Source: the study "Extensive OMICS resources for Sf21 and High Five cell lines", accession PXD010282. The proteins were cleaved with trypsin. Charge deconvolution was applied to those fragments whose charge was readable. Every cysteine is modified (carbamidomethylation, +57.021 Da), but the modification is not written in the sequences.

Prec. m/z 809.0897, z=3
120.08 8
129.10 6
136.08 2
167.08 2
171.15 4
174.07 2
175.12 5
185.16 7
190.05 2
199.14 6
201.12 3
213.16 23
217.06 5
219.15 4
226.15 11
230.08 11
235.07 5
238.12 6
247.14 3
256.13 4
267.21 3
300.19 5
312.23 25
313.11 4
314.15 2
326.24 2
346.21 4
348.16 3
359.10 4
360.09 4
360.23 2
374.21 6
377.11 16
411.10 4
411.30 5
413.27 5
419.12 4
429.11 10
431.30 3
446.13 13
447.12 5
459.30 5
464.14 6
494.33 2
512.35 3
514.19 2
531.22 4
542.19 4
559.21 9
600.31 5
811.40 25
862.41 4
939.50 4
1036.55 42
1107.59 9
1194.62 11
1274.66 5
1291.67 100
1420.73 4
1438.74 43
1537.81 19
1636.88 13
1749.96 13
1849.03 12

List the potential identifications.
  DNM(+15.99)SIVLVVFPSAPKPNPEAQR, 0.99

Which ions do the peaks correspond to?
  175.12 y1 +R
  374.21 y3 +AQ
  600.31 y5 +PE
  811.40 y7 +PN
  939.50 y8 +K
  1036.55 y9 +P
  1107.59 y10 +A
  1194.62 y11 +S
  1291.67 y12 +P
  1438.74 y13 +F
  1537.81 y14 +V
  1636.88 y15 +V
  1749.96 y16 +L
  1849.03 y17 +V
  230.08 b2 +DN
  377.11 b3 +M(+15.99)
  464.14 b4 +S
  1274.66 y12-NH3
  1420.73 y13-H2O
  313.11 b3-CH4SO
  359.10 b3-H2O
  360.09 b3-NH3
  446.13 b4-H2O
  559.21 b5-H2O
  171.15 internal-VV-CO
  185.16 internal-IV-CO
  199.14 internal-VV
  201.12 internal-SI
  213.16 internal-IV
  217.06 internal-M(+15.99)S-H2O
  219.15 internal-VF-CO
  226.15 internal-PK
  235.07 internal-M(+15.99)S
  238.12 internal-PSA-H2O
  247.14 internal-VF
  256.13 internal-PSA
  300.19 internal-SIV
  312.23 internal-VLV
  326.24 internal-IVL
  346.21 internal-VVF
  348.16 internal-M(+15.99)SI
  411.30 internal-VLVV
  413.27 internal-SIVL
  459.30 internal-LVVF
  120.08 imm(F)

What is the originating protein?
Protein phosphatase 1B (LOC118275876, A0A2H1V8M8, Spodoptera frugiperda), residues 275 to 296.